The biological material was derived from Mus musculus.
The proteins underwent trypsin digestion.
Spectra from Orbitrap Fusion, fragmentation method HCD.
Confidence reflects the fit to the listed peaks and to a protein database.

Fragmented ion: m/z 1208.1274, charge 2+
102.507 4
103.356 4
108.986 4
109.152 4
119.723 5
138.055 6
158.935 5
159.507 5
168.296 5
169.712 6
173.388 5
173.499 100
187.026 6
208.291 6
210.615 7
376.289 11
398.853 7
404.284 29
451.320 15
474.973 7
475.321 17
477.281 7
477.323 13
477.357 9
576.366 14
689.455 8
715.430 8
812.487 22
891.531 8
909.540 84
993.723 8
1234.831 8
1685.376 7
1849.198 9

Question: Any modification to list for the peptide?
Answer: Yes. Modification entry: a TMTpro tag on the N-terminus and a TMTpro tag on K16.

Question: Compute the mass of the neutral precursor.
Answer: The expression (m/z − 1.00728) × 2 evaluates to 2414.240 Da.

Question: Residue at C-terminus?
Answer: The residue is lysine (K).

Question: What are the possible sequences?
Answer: [TMTpro]-VATLNSEEENDPPTYK[TMTpro] - secure, 99%

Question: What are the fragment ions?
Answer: 451.320 -> y1 +K[TMTpro], 715.430 -> y3 +TY, 812.487 -> y4 +P, 909.540 -> y5 +P, 404.284 -> b1 +[TMTpro]-V, 475.321 -> b2 +A, 576.366 -> b3 +T, 689.455 -> b4 +L, 891.531 -> y5-H2O, 376.289 -> a1

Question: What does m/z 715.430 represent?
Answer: The annotation at m/z 715.430 is y3, which stands for the last 3 residues (TYK), charge 1+.

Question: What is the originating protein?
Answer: Vigilin (Hdlbp, Q8VDJ3), residues 26 to 41.